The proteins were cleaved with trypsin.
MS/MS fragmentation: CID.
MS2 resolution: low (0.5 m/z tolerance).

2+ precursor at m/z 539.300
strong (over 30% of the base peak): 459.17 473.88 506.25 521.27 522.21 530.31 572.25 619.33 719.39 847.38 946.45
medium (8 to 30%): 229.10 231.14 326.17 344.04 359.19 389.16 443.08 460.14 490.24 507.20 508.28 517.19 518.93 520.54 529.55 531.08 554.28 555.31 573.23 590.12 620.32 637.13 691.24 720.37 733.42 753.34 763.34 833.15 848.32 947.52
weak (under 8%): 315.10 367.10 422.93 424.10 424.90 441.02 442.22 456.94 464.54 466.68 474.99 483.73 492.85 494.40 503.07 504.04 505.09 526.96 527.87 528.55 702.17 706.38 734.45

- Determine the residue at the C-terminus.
  Leucine or isoleucine, L/I.

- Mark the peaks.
  231.14: y2
359.19: y3
506.25: y4
619.33: y5
706.38: y6
763.34: y7
315.10: b3
459.17: b5
572.25: b6
719.39: b7
847.38: b8
946.45: b9
442.22: b5-NH3
554.28: b6-H2O
530.31: precursor-H2O++
460.14: b5 isotope
507.20: y4 isotope
555.31: b6-H2O isotope
573.23: b6 isotope
620.32: y5 isotope
720.37: b7 isotope
848.32: b8 isotope
947.52: b9 isotope

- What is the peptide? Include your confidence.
  SQVGSIFQVL
Reliability: 0.99
Alternative assignments: -